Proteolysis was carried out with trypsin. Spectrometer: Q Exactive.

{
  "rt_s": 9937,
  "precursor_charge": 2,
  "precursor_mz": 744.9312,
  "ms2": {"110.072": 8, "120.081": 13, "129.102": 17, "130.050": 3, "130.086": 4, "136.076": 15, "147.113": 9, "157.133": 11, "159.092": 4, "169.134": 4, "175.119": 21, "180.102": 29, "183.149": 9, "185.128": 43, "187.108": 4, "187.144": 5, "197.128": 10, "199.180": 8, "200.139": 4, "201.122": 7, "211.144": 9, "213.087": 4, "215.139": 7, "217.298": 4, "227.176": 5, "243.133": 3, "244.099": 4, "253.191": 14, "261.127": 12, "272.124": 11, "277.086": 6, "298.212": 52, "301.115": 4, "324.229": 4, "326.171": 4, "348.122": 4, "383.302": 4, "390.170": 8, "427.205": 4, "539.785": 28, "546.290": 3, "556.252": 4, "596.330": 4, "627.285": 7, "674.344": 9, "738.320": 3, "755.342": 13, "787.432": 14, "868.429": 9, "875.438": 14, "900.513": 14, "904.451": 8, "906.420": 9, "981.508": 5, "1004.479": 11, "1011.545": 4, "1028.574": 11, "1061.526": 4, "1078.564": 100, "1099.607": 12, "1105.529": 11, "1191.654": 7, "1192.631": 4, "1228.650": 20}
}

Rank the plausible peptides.
1) IALLPLLQAEHDR - firm, 99%

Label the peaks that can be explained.
110.07  imm H
157.13  a2
175.12  y1
183.15  internal LP-CO
185.13  b2
199.18  internal LL-CO
211.14  internal LP
227.18  internal LL
298.21  b3
324.23  internal LLP
427.21  y3
539.79  y9²⁺
556.25  y4
596.33  y10²⁺
627.29  y5
738.32  y6-NH3
755.34  y6
868.43  y7
981.51  y8
1061.53  y9-NH3
1078.56  y9
1191.65  y10

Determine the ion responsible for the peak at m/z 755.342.
At m/z 755.342 the ion is y6, which denotes the last 6 residues (QAEHDR), charge 1+.